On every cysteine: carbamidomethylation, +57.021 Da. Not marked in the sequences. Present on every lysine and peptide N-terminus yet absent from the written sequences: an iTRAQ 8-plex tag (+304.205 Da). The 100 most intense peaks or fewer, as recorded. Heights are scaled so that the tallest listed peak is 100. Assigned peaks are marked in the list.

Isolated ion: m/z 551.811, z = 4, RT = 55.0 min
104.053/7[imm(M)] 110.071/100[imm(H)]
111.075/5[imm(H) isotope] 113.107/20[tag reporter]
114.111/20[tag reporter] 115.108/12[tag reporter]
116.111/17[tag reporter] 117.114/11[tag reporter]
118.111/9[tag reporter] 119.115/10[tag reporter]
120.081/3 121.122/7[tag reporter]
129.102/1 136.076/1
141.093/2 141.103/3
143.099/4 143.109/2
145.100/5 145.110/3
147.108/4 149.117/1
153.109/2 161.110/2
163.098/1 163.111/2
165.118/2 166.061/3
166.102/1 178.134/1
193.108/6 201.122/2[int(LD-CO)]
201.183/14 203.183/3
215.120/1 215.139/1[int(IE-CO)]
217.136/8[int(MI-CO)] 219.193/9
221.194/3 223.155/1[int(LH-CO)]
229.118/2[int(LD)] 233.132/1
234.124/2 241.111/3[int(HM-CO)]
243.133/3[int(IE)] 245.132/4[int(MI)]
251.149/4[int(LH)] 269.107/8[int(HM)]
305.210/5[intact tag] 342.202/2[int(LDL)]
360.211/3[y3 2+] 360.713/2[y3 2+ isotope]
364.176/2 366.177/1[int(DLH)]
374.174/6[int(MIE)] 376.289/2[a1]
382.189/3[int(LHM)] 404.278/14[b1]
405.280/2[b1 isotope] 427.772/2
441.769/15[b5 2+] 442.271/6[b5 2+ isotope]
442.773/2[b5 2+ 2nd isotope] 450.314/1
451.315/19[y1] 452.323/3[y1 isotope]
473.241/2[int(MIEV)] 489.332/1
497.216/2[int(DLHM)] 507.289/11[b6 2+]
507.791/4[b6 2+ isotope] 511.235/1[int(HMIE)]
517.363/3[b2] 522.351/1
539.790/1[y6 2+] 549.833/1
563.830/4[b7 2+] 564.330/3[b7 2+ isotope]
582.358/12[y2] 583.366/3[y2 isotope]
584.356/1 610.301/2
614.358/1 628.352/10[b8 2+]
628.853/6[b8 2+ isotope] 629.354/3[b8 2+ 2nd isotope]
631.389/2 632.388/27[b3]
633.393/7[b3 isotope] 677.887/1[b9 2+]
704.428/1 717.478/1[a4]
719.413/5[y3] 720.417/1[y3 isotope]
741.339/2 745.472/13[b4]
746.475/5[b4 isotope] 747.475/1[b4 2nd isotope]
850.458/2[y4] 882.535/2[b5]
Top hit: VLDLHMIEVMHMK
Est. probability: 0.99
Runners-up: -
Modifications: only the fixed ones; Elemental formula: C84[13C]14H166N24[15N]2O24S3; Intensity explained: 82%; Cleavages seen: 12 of 12; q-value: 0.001; Precursor neutral mass: 2203.215 Da

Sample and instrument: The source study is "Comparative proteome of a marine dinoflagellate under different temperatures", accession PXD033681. Material from Prorocentrum donghaiense was analysed. Trizol protein extraction, reduction/alkylation, trypsin digestion, C18 desalting, iTRAQ 8-plex labelling, high-pH reversed-phase fractionation, nano-LC-MS/MS on a Q Exactive. The sample: material: cells; medium: K medium in filtered seawater (30 psu); itraq mix: 19, 22, 25 and 28 °C, two biological replicates each. Proteins were digested with trypsin. Note that the data were acquired on Q Exactive with HCD fragmentation.